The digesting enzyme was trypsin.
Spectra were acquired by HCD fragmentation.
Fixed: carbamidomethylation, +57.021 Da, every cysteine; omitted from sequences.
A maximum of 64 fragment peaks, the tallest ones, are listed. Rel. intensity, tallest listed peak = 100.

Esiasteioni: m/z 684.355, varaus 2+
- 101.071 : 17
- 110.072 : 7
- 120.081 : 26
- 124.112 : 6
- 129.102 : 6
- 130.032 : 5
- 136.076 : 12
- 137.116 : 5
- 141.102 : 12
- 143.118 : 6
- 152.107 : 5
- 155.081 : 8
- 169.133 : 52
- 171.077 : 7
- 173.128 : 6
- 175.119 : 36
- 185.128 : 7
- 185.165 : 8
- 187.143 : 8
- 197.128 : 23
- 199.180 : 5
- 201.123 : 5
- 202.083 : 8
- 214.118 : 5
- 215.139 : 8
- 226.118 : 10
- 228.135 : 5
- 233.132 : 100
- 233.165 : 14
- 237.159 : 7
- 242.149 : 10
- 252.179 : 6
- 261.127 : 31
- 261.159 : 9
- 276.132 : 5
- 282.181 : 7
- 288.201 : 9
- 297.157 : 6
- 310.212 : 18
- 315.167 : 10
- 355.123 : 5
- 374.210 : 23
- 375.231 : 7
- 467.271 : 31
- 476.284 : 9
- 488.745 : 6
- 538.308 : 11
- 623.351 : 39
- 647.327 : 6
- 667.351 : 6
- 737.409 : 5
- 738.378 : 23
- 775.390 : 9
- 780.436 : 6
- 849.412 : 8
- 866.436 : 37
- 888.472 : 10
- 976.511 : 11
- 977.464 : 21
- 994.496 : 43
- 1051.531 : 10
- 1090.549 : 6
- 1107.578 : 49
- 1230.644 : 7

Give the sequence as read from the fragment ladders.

Precursor: m/z 684.355; charge: 2+; neutral mass: 1366.695 Da.

Series: y; read from: C-terminus; start: water plus a proton (19.018):
y1 175.119: +156.101 = R
y2 288.201: +113.082 = L/I
y3 375.231: +87.030 = S
y4 476.284: +101.053 = T
y5 623.351: +147.067 = F
y6 738.378: +115.027 = D
y7 866.436: +128.058 = Q
y8 994.496: +128.060 = Q
y9 1107.578: +113.082 = L/I
Subtract the last y ion from the whole peptide (MH+): 260.12 = maybe L/I + M(+15.99), or P + Y; order not shown

In the b series, reading runs from the N-terminus and begins at a proton (1.007):
b2 261.127: +260.120 = maybe L/I + M(+15.99), or P + Y; order not shown
b3 374.210: +113.083 = L/I

Partial sequence: <gap 260.120>LQQDFTSLR. L = Leu or Ile.

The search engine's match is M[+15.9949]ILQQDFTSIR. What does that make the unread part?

Gap 260.120 -> M[+15.9949]I (260.119)
Calculated mass 1366.691 Da; observed 1366.695 Da.

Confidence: almost certain
Interpreted peaks: 101.071 immonium Q; 120.081 immonium F; 173.128 internal SI-CO; 175.119 y1; 197.128 b2-CH4SO; 201.123 internal SI; 233.132 a2; 242.149 internal LQ; 261.127 b2; 288.201 y2; 310.212 b3-CH4SO; 374.210 b3; 375.231 y3; 476.284 y4; 488.745 y8-H2O^2; 623.351 y5; 738.378 y6; 849.412 y7-NH3; 866.436 y7; 977.464 y8-NH3; 994.496 y8; 1090.549 y9-NH3; 1107.578 y9